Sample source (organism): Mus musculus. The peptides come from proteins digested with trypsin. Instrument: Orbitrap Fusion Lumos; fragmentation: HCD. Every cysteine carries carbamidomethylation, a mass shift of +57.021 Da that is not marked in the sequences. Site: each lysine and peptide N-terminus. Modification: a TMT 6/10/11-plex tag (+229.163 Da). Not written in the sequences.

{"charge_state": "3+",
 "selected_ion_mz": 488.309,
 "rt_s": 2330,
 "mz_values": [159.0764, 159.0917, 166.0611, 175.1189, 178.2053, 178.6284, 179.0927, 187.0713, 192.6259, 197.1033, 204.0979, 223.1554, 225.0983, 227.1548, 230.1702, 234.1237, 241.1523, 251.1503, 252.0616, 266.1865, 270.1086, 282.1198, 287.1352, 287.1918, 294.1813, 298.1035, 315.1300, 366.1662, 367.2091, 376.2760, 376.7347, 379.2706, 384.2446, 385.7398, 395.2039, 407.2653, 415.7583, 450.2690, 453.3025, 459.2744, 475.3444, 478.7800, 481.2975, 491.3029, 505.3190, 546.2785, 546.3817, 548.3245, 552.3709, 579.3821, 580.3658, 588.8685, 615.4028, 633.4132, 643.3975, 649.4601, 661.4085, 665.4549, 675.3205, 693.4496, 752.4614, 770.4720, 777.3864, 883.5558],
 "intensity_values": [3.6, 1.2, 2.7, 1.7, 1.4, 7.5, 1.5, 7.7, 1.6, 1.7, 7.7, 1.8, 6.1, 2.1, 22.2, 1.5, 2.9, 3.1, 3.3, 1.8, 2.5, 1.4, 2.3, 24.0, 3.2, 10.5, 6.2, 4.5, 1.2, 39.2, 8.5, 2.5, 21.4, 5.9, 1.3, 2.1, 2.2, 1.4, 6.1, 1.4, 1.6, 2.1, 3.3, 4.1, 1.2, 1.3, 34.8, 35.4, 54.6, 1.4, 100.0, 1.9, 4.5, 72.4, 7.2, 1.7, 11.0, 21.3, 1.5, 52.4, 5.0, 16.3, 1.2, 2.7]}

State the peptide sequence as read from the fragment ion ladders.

The uncharged mass of the precursor at m/z 488.309 (3+) is 1461.905 Da.

y ions, from the C-terminus, starting at water plus a proton (19.018):
y1 376.2760: +357.2582 = K(+229.16)
y3 546.3817: +170.1057 = possibly A + V, or G + L/I (order not shown)
y4 633.4132: +87.0315 = S
y5 770.4720: +137.0588 = H
y6 883.5558: +113.0838 = L/I
Last y ion to whole peptide (MH+): 579.36 = a gap of unknown composition

b series, read from the N-terminus, beginning at a proton (1.007):
b1 287.1918: +286.1845 = G with the terminal +229.16
b2 384.2446: +97.0528 = P
b3 481.2975: +97.0529 = P
b4 580.3658: +99.0683 = V
b5 693.4496: +113.0838 = L/I

From these steps alone: GPPVLHS<170.1057>K. L = Leu or Ile.

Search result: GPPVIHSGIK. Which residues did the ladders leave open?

GI accounts for the 170.1057 gap (calc. 170.106).
Its calculated mass is 1461.907 Da, and the precursor gives 1461.905.

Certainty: 99%
Ions assigned: y1 +K (376.2760), y3 +GI (546.3817), y4 +S (633.4132), y5 +H (770.4720), y5^2 (385.7398), y6 +I (883.5558), y9^2 +PPV (588.8685), b1 +G (287.1918), b2 +P (384.2446), b3 +P (481.2975), b4 +V (580.3658), b5 +I (693.4496), b6^2 +H (415.7583), b7^2 +S (459.2744), y4-H2O (615.4028), y5-H2O (752.4614), y5-H2O^2 (376.7347), b7-H2O^2 (450.2690), b8-H2O^2 (478.7800), a3 (453.3025), a4 (552.3709), a5 (665.4549), internal-HS-CO (197.1033), internal-IH-CO (223.1554), internal-HS (225.0983), internal-IH (251.1503), internal-HSG (282.1198), internal-PPV (294.1813), internal-IHSG (395.2039), internal-PPVI (407.2653), whole tag (230.1702)